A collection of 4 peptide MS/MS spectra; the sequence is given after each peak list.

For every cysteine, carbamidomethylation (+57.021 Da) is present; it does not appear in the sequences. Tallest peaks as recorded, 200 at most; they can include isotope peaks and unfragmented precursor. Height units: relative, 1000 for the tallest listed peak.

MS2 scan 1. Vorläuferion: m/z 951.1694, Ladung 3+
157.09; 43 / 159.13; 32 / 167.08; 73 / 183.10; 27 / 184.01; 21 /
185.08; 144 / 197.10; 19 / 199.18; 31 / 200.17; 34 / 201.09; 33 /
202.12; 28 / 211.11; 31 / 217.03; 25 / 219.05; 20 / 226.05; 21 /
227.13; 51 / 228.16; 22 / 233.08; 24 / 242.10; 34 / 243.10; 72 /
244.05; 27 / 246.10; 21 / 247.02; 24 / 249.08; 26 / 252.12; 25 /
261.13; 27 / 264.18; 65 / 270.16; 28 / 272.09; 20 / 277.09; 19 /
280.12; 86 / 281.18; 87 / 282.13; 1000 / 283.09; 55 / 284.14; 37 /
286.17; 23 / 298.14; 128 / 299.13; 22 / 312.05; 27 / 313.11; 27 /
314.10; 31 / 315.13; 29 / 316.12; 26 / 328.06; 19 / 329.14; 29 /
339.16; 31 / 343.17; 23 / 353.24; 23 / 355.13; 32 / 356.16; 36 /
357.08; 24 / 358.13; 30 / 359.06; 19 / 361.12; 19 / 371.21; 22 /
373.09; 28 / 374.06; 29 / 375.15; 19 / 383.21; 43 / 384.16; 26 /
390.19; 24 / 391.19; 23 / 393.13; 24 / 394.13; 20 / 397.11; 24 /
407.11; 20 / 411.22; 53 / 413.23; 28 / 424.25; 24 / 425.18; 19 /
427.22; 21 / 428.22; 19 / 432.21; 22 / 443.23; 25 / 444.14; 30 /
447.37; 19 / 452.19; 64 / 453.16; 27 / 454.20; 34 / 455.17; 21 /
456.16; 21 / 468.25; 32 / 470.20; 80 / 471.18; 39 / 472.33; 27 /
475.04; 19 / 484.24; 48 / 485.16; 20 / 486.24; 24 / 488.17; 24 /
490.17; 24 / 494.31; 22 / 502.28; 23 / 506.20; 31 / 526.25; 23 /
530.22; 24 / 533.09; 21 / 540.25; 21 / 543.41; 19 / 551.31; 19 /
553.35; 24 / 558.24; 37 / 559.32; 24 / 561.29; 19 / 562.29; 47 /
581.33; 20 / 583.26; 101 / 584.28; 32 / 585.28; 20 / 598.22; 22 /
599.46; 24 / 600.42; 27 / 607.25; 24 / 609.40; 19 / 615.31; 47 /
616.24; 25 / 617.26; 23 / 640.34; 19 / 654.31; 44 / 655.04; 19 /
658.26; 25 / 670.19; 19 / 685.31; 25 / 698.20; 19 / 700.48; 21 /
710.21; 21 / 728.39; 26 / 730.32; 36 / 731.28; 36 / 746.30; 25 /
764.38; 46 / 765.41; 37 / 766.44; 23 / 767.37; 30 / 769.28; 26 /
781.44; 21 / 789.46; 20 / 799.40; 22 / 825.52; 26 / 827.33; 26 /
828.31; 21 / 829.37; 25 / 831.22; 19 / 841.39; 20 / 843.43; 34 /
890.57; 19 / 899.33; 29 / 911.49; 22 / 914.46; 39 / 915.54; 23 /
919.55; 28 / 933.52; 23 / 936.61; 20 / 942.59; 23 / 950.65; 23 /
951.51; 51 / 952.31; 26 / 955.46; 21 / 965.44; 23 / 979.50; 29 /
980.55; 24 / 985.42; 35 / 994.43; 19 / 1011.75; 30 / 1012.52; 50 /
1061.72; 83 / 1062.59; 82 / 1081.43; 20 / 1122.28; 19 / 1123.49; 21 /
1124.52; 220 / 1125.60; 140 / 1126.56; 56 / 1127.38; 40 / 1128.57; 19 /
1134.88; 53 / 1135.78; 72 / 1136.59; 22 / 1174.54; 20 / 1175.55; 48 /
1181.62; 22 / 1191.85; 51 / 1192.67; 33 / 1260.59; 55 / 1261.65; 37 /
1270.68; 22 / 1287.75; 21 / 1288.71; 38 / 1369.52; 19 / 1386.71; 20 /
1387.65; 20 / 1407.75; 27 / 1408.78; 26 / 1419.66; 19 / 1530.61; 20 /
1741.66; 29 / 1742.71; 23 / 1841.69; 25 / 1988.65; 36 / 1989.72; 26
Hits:
#1 GDPSLLFVNAGMNQFK[Label:13C(6)15N(2)]PIFLGTVDPR[Label:13C(6)15N(4)] | almost certain
Formula: C118[13C]12H201N27[15N]6O36S; Theoretical neutral mass: 2850.4857 Da; Species: Homo sapiens; Observed mass: 2850.486 Da
Labelled peaks: 167.08 y1-H2O, 185.08 y1, 242.10 a3, 270.16 b3, 282.13 y2, 397.11 y3, 452.19 b5-H2O, 453.16 b5-H2O+i, 470.20 b5, 583.26 b6, 584.28 b6+i, 654.31 y6, 730.32 b7, 767.37 y7, 829.37 b8, 914.46 y8, 915.54 y8+i, 1061.72 y19^2, 1124.52 y10, 1125.60 y10+i, 1407.75 y12, 1408.78 y12+i

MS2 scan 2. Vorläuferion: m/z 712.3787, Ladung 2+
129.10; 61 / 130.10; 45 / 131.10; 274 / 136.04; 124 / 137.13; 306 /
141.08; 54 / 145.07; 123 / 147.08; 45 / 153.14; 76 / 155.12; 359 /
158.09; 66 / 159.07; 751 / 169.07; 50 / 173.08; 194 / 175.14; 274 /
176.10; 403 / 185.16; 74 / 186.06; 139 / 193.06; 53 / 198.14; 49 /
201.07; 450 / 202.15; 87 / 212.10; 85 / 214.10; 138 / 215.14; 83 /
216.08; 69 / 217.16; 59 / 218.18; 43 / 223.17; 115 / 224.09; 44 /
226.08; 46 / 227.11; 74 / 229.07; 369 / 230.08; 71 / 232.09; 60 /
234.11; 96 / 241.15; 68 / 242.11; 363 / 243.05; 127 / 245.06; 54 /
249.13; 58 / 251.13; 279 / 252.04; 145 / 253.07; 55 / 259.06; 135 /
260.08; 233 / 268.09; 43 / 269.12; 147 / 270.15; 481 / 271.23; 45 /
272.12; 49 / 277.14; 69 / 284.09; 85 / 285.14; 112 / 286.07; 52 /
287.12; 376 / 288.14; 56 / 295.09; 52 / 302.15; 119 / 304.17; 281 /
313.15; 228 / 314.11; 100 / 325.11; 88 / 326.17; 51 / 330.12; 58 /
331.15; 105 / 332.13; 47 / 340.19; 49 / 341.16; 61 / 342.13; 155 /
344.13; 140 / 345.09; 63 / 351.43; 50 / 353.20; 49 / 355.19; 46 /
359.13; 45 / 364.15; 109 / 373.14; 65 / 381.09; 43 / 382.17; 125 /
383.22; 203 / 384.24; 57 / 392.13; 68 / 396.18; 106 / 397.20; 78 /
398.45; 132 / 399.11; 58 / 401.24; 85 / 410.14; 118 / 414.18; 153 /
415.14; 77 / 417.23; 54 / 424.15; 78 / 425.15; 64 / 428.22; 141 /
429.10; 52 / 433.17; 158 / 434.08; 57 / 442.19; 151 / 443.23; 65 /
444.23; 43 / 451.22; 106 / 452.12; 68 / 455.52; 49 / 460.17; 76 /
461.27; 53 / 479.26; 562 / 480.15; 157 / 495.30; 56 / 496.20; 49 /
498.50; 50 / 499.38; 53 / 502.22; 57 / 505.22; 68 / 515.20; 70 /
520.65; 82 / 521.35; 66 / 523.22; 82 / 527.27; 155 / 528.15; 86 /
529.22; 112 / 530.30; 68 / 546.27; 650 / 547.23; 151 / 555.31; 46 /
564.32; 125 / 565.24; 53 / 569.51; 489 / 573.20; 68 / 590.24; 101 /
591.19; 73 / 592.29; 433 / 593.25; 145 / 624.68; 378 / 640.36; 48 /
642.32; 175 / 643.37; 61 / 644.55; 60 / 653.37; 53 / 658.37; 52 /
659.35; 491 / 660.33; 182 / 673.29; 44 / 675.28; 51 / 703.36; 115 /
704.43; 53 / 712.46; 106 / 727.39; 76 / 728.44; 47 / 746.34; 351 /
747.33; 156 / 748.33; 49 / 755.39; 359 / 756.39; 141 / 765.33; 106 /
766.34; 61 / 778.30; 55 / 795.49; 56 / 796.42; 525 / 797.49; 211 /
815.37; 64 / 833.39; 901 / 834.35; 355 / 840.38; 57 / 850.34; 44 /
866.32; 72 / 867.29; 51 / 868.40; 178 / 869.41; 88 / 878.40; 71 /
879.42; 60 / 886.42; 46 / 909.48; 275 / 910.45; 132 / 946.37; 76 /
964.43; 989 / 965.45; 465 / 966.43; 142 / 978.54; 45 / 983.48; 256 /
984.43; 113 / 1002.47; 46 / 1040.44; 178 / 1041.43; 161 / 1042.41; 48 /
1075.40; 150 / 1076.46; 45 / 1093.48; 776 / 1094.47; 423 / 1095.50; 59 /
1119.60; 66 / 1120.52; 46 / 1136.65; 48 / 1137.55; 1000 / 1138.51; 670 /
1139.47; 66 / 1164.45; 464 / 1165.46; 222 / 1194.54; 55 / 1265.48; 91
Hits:
#1 TGQPMIHIYLDK[Label:13C(6)15N(2)] | almost certain
Formula: C58[13C]6H102N14[15N]2O18S; Theoretical neutral mass: 1422.7421 Da; Species: Homo sapiens; Observed mass: 1422.743 Da
Labelled peaks: 131.10 a2, 136.04 imm Y, 137.13 y1-H2O, 141.08 b2-H2O, 155.12 y1, 159.07 b2, 259.06 a3, 269.12 b3-H2O, 270.15 y2, 287.12 b3, 383.22 y3, 515.20 b5, 529.22 y4-NH3, 546.27 y4, 547.23 y4+i, 569.51 y9^2, 642.32 y5-NH3, 643.37 y5-NH3+i, 659.35 y5, 660.33 y5+i, 703.36 parent-H2O^2, 765.33 b7, 766.34 b7+i, 796.42 y6, 797.49 y6+i, 878.40 b8, 909.48 y7, 910.45 y7+i, 1040.44 y8, 1119.60 y9-H2O, 1136.65 b10-H2O, 1137.55 y9, 1138.51 y9+i

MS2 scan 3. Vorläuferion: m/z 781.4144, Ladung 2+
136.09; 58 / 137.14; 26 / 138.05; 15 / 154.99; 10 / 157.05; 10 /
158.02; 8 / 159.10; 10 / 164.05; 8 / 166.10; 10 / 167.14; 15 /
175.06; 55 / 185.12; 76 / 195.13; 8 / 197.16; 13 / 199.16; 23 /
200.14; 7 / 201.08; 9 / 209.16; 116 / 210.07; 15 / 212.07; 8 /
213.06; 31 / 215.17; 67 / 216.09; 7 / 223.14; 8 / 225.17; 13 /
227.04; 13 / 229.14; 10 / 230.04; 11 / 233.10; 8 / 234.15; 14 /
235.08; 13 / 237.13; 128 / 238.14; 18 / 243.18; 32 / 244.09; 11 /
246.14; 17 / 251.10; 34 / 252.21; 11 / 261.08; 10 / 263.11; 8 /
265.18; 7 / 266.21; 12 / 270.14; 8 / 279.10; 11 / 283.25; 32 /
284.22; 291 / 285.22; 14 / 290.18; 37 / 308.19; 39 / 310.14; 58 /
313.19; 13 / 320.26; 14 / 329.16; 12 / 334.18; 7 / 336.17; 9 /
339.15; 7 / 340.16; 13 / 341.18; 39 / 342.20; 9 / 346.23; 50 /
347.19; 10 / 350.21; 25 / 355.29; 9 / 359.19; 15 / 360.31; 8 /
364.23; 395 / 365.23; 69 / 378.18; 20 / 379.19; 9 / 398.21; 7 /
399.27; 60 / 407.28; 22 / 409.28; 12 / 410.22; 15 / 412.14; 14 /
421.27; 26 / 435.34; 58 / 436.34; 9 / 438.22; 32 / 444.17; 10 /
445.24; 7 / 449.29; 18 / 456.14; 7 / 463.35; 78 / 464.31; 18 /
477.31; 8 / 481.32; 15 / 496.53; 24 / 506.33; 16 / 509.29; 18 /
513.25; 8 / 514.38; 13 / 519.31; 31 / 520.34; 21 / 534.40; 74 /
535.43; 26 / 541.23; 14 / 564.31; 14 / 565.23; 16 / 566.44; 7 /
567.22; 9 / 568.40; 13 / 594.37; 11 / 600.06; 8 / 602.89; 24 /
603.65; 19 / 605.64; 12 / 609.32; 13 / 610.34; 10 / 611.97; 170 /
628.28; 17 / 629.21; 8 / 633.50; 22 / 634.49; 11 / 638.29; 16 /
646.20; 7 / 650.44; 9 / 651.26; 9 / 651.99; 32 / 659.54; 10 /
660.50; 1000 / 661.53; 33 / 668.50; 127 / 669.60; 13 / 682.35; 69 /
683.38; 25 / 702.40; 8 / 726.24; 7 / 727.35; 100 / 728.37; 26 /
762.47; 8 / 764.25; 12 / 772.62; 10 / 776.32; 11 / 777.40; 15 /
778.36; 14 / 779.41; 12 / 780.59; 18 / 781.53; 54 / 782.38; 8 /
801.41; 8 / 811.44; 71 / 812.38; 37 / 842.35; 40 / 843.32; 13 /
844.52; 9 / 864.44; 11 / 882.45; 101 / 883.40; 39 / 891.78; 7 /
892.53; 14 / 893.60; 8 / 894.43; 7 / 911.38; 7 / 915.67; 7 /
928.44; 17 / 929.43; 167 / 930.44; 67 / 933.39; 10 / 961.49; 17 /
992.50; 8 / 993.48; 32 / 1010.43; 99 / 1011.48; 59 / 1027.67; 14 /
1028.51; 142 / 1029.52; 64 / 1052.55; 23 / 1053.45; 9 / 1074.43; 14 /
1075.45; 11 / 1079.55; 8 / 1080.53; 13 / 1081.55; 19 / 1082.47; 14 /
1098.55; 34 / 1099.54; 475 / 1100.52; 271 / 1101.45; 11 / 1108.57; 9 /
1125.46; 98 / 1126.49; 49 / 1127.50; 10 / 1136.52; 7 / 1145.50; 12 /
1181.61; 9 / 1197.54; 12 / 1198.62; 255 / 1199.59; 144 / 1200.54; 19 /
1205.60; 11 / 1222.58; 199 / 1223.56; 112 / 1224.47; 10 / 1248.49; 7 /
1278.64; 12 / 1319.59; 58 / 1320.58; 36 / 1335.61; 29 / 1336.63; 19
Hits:
#1 LLHVAVSDVNDDVR[Label:13C(6)15N(4)] | almost certain
Formula: C60[13C]6H110N16[15N]4O23; Theoretical neutral mass: 1560.8135 Da; Species: Homo sapiens; Observed mass: 1560.814 Da
Labelled peaks: 185.12 y1, 199.16 a2, 209.16 b2-H2O, 284.22 y2, 346.23 b3-H2O, 364.23 b3, 365.23 b3+i, 399.27 y3, 435.34 a4, 463.35 b4, 464.31 b4+i, 534.40 b5, 535.43 b5+i, 633.50 b6, 634.49 b6+i, 668.50 y12^2, 727.35 y6, 728.37 y6+i, 842.35 y7, 843.32 y7+i, 929.43 y8, 930.44 y8+i, 1010.43 y9-H2O, 1028.51 y9, 1029.52 y9+i, 1099.54 y10, 1100.52 y10+i, 1198.62 y11, 1199.59 y11+i, 1335.61 y12, 1336.63 y12+i

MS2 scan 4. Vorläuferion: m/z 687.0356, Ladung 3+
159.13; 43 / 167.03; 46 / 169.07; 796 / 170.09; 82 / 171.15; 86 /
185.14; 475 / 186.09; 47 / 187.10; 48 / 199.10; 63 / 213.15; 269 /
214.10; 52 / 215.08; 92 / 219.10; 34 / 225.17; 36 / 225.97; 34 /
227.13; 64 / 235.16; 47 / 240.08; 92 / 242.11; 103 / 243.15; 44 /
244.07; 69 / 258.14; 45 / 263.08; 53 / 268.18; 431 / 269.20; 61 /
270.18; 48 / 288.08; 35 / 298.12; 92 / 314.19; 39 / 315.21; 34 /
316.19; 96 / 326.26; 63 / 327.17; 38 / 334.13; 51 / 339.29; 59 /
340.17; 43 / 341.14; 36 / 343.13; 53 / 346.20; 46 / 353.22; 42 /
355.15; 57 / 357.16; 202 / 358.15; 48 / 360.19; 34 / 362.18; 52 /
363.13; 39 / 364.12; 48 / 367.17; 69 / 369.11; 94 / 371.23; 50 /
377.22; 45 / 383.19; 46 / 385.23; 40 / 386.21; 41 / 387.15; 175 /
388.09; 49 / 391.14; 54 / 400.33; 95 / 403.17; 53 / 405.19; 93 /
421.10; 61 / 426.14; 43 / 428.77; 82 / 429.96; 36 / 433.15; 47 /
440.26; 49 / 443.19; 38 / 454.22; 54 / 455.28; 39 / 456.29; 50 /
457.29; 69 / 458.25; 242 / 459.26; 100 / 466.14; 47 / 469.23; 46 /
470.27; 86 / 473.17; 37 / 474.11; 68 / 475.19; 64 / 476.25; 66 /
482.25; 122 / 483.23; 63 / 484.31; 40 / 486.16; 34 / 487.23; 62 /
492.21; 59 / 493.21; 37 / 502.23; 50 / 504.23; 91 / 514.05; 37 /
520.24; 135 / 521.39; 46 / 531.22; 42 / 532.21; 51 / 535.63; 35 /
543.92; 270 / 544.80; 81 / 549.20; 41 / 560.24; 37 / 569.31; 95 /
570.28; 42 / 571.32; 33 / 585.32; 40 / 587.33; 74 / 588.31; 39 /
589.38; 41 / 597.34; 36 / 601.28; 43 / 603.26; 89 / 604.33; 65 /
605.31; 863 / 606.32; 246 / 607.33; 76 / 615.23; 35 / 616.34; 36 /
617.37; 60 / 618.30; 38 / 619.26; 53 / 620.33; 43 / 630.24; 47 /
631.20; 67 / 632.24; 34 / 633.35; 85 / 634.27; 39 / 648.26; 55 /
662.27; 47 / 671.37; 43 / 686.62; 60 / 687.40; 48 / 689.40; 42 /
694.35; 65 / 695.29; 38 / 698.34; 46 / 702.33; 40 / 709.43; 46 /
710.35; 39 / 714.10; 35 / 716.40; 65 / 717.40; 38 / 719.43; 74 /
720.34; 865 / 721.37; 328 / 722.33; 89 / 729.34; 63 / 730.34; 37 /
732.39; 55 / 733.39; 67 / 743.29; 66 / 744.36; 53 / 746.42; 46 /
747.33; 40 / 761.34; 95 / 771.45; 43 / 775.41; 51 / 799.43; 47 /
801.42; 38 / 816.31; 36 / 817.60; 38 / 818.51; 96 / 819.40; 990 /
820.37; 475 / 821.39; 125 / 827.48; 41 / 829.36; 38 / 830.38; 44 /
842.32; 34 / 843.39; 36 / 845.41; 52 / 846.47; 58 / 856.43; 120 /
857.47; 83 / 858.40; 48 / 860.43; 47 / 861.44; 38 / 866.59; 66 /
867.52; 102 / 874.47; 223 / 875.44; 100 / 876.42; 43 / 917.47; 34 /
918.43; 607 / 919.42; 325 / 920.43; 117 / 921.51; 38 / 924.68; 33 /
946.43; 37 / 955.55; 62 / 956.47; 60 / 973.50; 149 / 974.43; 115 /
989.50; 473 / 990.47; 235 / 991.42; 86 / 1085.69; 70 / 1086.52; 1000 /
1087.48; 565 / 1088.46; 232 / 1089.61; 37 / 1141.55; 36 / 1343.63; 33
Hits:
#1 VILQDFTGVPAVVDFAAMR[Label:13C(6)15N(4)] | almost certain
Formula: C88[13C]6H149N19[15N]4O26S; Theoretical neutral mass: 2058.0848 Da; Species: Homo sapiens; Observed mass: 2058.085 Da
Labelled peaks: 185.14 y1, 213.15 b2, 298.12 y2-H2O, 316.19 y2, 326.26 b3, 369.11 y3-H2O, 387.15 y3, 388.09 y3+i, 454.22 b4, 458.25 y4, 459.26 y4+i, 543.92 y10^2, 569.31 b5, 570.28 b5+i, 605.31 y5, 606.32 y5+i, 716.40 b6, 717.40 b6+i, 720.34 y6, 721.37 y6+i, 819.40 y7, 820.37 y7+i, 856.43 b8-H2O, 867.52 y16^2, 874.47 b8, 875.44 b8+i, 918.43 y8, 919.42 y8+i, 973.50 b9, 974.43 b9+i, 989.50 y9, 990.47 y9+i, 1086.52 y10, 1087.48 y10+i, 1141.55 b11, 1343.63 y13

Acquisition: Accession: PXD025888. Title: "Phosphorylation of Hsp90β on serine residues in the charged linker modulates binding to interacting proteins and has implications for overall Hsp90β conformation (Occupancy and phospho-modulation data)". The sample was sourced from Homo sapiens. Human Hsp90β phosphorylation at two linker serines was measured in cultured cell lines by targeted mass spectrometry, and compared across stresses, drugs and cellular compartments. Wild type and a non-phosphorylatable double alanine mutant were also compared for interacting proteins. These spectra were measured on Orbitrap Fusion. Fragment m/z values are accurate only to about 0.5.